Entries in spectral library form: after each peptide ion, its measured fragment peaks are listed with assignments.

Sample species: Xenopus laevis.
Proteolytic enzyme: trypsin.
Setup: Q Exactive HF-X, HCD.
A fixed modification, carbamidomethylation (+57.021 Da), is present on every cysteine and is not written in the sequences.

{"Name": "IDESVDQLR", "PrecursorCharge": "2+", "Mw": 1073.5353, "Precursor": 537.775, "MZ": [101.071,110.071,120.081,138.091,155.118,173.128,175.119,182.129,183.113,187.107,200.139,201.123,210.123,211.108,217.082,225.098,228.134,229.118,245.076,280.128,285.134,297.156,298.140,301.648,303.145,315.166,365.217,369.151,390.176,416.260,432.720,446.719,447.198,455.197,455.722,483.192,516.217,520.251,529.256,531.287,534.230,614.219,630.265,630.355,631.245,648.272,655.314,665.298,668.337,683.309,701.318,717.388,727.367,737.358,755.366,761.357,812.365,828.418,830.380,831.366,846.430,848.388,947.456,961.457], "height": [136,663,88,62,140,377,149,593,823,54,999,324,246,143,56,108,203,308,77,67,66,169,179,58,663,112,87,101,178,178,142,97,174,56,77,116,78,82,449,237,471,59,101,172,316,686,116,64,56,109,64,358,58,117,265,170,64,69,117,76,408,796,59,553], "label": ["imm. Q","","","","","","y1","","","","","a2","","b2-H2O","","","","b2","","","","","","","","","","","","y3","","","","","","","","","p-NH3++","y4","","","","y5","","","","","","","","y6","","","","","","y7-H2O","","","y7","","","y8"]}
Reliability: firm, 99%

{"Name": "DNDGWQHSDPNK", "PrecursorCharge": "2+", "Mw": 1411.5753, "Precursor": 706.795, "MZ": [110.072,129.102,130.086,147.113,159.092,175.119,185.055,200.103,202.082,212.103,213.707,218.149,226.119,230.077,243.133,247.074,254.149,261.155,271.139,283.140,300.166,301.626,301.647,323.173,328.161,331.233,340.124,340.196,341.180,345.103,354.176,358.208,376.116,383.203,385.098,402.126,450.172,451.156,460.277,489.200,534.746,543.182,560.208,560.266,588.203,592.262,697.327,711.282,790.348,808.361,825.386,826.310,853.322,884.421,885.422,940.349,955.467,1011.465,1013.479,1038.360,1055.379,1068.485,1084.522,1183.517], "height": [102,522,104,315,123,80,65,59,65,276,329,193,122,222,59,138,94,261,80,75,78,86,124,58,113,110,179,74,140,79,92,999,422,78,104,88,83,84,128,148,174,71,70,150,89,59,298,118,56,179,107,116,93,309,463,87,60,98,194,133,472,158,132,64], "label": ["imm. H","y1-H2O","y1-NH3","y1","imm. W","","","","a2","internal PN","","","","b2","","","","y2","","","","","","","","","internal HSD","y3-H2O","y3-NH3","b3","","y3","","","b4-NH3","b4","","","","","y9++","","a5","y5","b5","y10++","y6","","","y7-NH3","y7","","b7","","","b8","","y8","","b9-NH3","b9","y9","","y10"]}
Reliability: firm, 99%

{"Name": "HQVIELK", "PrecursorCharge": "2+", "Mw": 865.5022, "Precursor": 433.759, "MZ": [101.071,102.055,110.071,120.081,126.055,129.097,129.102,130.086,136.076,138.066,147.113,155.092,175.119,177.102,187.144,193.097,200.139,205.097,207.113,213.159,214.052,216.098,218.150,228.134,234.144,242.186,243.133,248.113,249.098,249.160,260.196,266.124,301.637,341.218,342.201,347.182,347.227,353.685,354.185,356.219,365.192,371.228,380.169,388.218,389.237,404.684,416.237,450.280,470.261,478.276,502.323,533.195,545.339,572.283,579.323,601.391,607.319,652.328,661.291,711.438,712.425,720.401,729.450,843.397], "height": [34,70,999,302,115,30,582,382,211,55,558,193,91,230,157,54,57,32,101,31,117,36,59,68,63,54,67,45,148,34,354,428,74,46,69,97,30,42,131,31,228,56,30,134,69,30,76,30,51,161,66,86,56,72,49,103,307,42,162,50,65,36,109,48], "label": ["imm. Q","imm. E","imm. H","","","","y1-H2O","y1-NH3","","","y1","","","","","","internal QV-CO","","","internal VI","","","","internal QV","","y2-H2O","internal IE","b2-H2O","b2-NH3","","y2","b2","","internal QVI","internal VIE","b3-H2O","","","","y6-H2O++","b3","y3-H2O","","","y3","","","a4","internal QVIE","b4","y4","","","","a5","y5","b5","","","y6-H2O","y6-NH3","b6","y6",""]}
Reliability: firm, 99%

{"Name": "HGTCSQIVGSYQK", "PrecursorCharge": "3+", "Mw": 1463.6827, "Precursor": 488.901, "MZ": [101.071,110.071,116.016,129.066,129.102,130.086,136.076,147.113,157.133,159.091,173.128,175.119,185.164,195.088,197.128,198.087,201.123,214.235,214.589,216.098,217.593,226.597,229.118,240.134,257.161,258.105,258.145,260.197,262.085,263.096,271.610,272.102,275.171,281.622,290.113,292.129,296.135,301.645,313.161,315.654,325.149,327.126,336.132,365.157,379.197,418.995,434.177,436.182,438.234,456.166,525.188,525.264,542.213,543.197,560.224,564.278,582.288,653.245,671.256,681.356,756.347,767.314,784.340,794.439], "height": [315,207,85,126,259,118,336,258,130,68,56,117,81,150,102,99,66,66,75,85,246,114,114,86,135,135,286,102,61,63,93,80,198,69,104,165,101,58,78,99,68,91,56,85,61,96,89,70,140,322,274,145,155,239,209,68,999,322,804,779,132,63,295,228], "label": ["imm. Q","imm. H","","","y1-H2O","y1-NH3","imm. Y","y1","","","","","","b2","","internal SQ-H2O","","","","internal SQ","","","","","y2-H2O","","y2-NH3","","internal TC","b5-H2O++","","b5++","y2","","","internal YQ","b3","","","","","b6-H2O++","b6++","","","","","internal GSYQ","y3","b4","b5-H2O","y4","","b5","","y5-H2O","y5","b6-H2O","b6","y6","a7","b7-NH3","b7","y7"]}
Reliability: firm, 99%

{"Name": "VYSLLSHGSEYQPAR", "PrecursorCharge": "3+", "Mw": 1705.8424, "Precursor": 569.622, "MZ": [101.071,102.055,110.071,120.081,129.102,130.086,136.076,147.113,173.128,175.119,181.097,195.087,197.103,199.180,201.123,214.597,223.108,225.098,235.144,251.103,263.138,282.119,301.638,314.207,326.182,332.161,343.208,346.176,447.270,471.268,490.275,492.292,510.304,513.740,520.287,522.746,539.739,548.745,553.254,557.259,566.262,595.320,613.801,622.804,634.330,652.323,679.346,704.852,713.856,714.356,722.861,763.372,795.391,795.886,804.393,804.896,850.406,907.426,925.433,938.396,1025.427,1044.486,1131.517,1244.594], "height": [40,24,210,107,85,31,999,46,165,127,35,33,30,28,215,59,26,105,593,55,149,25,46,37,58,29,182,59,78,36,84,25,54,26,34,291,39,30,39,28,212,30,24,100,109,38,64,24,39,45,293,46,34,59,96,106,115,505,38,31,25,193,228,67], "label": ["imm. Q","imm. E","imm. H","","","","imm. Y","","internal SL-CO","y1","","internal HG","internal SH-CO","","internal SL","","internal YS-CO","internal SH","a2","internal YS","b2","internal SHG","","internal SLL","y3-NH3","b3-H2O","y3","","","y4","","","","y9-H2O++","","y9++","","","","y10-H2O++","y10++","","y11-H2O++","y11++","y5","","y12++","","y13-H2O++","y13-NH3++","y13++","y6","y14-H2O++","y14-NH3++","y14++","y14++ isotope","y7","y8","","","","y9","y10","y11"]}
Reliability: firm, 99%